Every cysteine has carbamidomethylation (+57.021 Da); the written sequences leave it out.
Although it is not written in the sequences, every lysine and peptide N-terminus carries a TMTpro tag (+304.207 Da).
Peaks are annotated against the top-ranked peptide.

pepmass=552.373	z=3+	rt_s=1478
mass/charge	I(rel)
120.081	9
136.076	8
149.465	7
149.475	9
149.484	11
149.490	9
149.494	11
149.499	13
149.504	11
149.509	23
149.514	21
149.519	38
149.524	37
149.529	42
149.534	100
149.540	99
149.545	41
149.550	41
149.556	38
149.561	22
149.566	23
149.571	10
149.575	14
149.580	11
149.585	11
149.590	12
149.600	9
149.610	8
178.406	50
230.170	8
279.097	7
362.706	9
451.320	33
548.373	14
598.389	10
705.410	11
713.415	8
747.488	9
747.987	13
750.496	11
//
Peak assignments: 451.32: y1 +K, 548.37: y2 +P
Putative peptide: KLAVSPK - 90%
Modifications: only the fixed ones; Molecular formula: C58[13C]21H138N12[15N]6O18; Calculated mass: 1654.0963 Da; Share of listed intensity explained: 5%; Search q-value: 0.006; Neutral mass: 1654.097 Da; Stretches of unproven order: K1-S5

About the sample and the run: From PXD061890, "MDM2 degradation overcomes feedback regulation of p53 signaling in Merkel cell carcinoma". This one is from Homo sapiens. Digest: trypsin. The instrument in this experiment was Orbitrap Fusion Lumos; ions were fragmented by HCD.